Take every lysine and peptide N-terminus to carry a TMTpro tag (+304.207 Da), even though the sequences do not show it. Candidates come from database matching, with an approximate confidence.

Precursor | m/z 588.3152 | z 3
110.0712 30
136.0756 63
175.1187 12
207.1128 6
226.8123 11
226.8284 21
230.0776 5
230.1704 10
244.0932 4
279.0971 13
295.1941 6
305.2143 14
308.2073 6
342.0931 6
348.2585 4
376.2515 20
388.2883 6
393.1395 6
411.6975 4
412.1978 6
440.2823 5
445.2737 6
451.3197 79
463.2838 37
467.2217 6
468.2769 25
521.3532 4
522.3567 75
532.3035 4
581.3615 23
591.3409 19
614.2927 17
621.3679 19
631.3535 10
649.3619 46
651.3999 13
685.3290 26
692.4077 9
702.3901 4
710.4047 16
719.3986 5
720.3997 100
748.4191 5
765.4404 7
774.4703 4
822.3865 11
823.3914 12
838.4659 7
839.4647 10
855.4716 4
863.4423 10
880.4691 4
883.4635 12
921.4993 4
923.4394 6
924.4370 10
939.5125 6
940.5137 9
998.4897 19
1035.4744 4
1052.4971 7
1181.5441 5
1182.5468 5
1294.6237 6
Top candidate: ASWAYDNEAK - almost certain, 99%
Modifications: only the fixed ones
Error: +3.1 ppm
Intensity explained: 61%
Bond coverage: 9 of 9
Measured neutral mass: 1761.924 Da
Order not shown by the fragments: none
Annotated peaks:
b4	720.3997
y1	451.3197
y2	522.3567
imm Y	136.0756
b3	649.3619
b2	463.2838
b1	376.2515
a3	621.3679
b6	998.4897
whole tag	305.2143
y3	651.3999
int(YD)	279.0971
b5	883.4635
y5-NH3	863.4423
b3-H2O	631.3535
a4	692.4077
y4	765.4404
b2-H2O	445.2737
int(YDN)	393.1395
y4-NH3	748.4191
int(DN)	230.0776
int(NE)	244.0932
a1	348.2585
a5	855.4716
b4-H2O	702.3901
y5	880.4691
Probable second peptide in the scan: YLEQTHAFYER, charge 3, m/z 587.64; its peaks: y1 175.1187, y3 467.2217, b2 581.3615, y4 614.2927, y5 685.3290, b3 710.4047, y6 822.3865, b4 838.4659, y7 923.4394, b5 939.5125

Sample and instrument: Digest: trypsin. The spectra were recorded on Orbitrap Fusion Lumos.